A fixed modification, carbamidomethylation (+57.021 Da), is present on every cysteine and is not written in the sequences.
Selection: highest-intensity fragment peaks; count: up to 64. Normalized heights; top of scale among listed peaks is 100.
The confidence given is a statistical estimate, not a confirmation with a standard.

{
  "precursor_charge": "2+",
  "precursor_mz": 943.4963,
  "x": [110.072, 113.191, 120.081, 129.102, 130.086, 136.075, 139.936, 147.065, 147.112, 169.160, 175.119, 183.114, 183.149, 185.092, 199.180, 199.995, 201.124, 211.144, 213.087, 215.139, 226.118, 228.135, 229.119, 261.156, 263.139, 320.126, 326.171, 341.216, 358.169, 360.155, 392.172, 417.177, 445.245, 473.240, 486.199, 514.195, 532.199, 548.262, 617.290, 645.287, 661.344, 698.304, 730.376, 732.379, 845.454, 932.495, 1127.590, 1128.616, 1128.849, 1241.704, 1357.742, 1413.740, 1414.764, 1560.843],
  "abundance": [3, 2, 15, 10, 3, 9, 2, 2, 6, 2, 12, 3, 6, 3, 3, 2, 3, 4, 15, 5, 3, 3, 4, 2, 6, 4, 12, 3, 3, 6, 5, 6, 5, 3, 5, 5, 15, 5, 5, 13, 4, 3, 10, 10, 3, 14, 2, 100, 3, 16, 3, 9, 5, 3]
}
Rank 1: LPDFGDLPVSLALGVCGR
Conf.: near certain
Modifications: only the fixed ones
Chemical formula: C84H136N22O25S
Precursor error: +0.7 ppm
Share of listed intensity explained: 74%
Cleavages seen: 12 of 17
Measured neutral mass: 1884.978 Da
Order not fixed by the main ion series: L1-P2, G5-D6, P8-V9, G14-V15, C16-G17
Peak annotations:
120.081  F immonium
175.119  y1
183.114  internal-SL-H2O
183.149  a2
185.092  internal-PD-CO
201.124  internal-SL
211.144  b2
213.087  internal-PD
229.119  internal-DL
320.126  internal-DFG
326.171  b3
341.216  internal-ALGV
360.155  internal-PDF
392.172  y3
417.177  internal-PDFG
445.245  a4
473.240  b4
532.199  internal-PDFGD
548.262  y5
617.290  a6
645.287  b6
661.344  y6
732.379  y7
845.454  y8
932.495  y9
1128.616  y11
1241.704  y12
1413.740  y14

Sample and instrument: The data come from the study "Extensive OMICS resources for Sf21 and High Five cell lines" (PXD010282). Species in the dataset: Spodoptera frugiperda and Trichoplusia ni. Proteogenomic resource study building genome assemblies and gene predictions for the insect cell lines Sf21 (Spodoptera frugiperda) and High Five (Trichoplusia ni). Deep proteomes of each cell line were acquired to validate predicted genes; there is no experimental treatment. Sample conditions: strain: Sf21; material: cells; extract: tryptic peptides, high pH reversed-phase prefractionated; method: MaxQuant Andromeda peak list, HCD FTMS. Enzyme used for proteolysis: trypsin. Charge deconvolution was applied to those fragments whose charge was readable.